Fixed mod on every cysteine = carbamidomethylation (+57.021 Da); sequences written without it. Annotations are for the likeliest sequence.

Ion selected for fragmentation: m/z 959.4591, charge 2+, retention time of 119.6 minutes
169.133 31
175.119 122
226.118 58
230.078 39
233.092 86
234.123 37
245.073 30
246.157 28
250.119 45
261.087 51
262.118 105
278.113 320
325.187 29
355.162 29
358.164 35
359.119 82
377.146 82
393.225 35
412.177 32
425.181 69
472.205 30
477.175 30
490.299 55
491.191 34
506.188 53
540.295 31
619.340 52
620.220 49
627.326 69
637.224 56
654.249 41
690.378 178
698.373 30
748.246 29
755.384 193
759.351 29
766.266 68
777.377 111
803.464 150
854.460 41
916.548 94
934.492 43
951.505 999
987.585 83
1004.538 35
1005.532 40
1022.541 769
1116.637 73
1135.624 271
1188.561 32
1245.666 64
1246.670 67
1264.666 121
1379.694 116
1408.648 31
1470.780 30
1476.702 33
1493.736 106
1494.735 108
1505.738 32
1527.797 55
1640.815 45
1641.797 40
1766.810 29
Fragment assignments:
y1 +R 175.119
y2 +A 246.157
y3 +F 393.225
y4 +F 540.295
y5 +S 627.326
y7 +GA 755.384
y8 +V 854.460
y9 +P 951.505
y10 +A 1022.541
y11 +I 1135.624
y12 +E 1264.666
y13 +D 1379.694
y14 +N 1493.736
y15 +F 1640.815
b2 +YN 278.113
b3 +F 425.181
b5 +ND 654.249
y10-H2O 1004.538
y12-H2O 1246.670
y14-NH3 1476.702
b2-NH3 261.087
b5-NH3 637.224
b6-NH3 766.266
a2 250.119
int ND 230.078
int NF-CO 234.123
int NF 262.118
int APVG 325.187
int NDE 359.119
int FND 377.146
int NDEI 472.205
int NFND 491.191
int FNDE 506.188
y14+i 1494.735
Sequences that fit:
1) YNFNDEIAPVGASFFAR (prob. 99%)
Molecular formula: C89H124N22O26
Precursor mass error: -1.1 ppm
Share of listed intensity explained: 72%
Cleavages seen: 14 of 16
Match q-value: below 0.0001
Protein match: Amidohydrolase family protein (SPO2468, Q5LQM0)
Protein's organism: Ruegeria pomeroyi
Precursor neutral mass: 1916.904 Da
Further peaks fit a co-eluting peptide: SKFGEEVPEGGAYGPQEEALIAELTTR (3+), giving y4 490.299, y5 619.340, y6 690.378, b7 777.377, y7 803.464, y8 916.548, y9 987.585, b12 1188.561, y11 1245.666, b14 1408.648, y13 1470.780, y14 1527.797

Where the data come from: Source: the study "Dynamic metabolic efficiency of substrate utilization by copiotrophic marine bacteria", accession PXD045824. Species listed for the study: Alteromonas macleodii and Ruegeria pomeroyi DSS-3. Conditions of this sample: strain: DSS-3; material: cells; medium: acetate. Protein cleavage by trypsin. These spectra were measured on Orbitrap Fusion.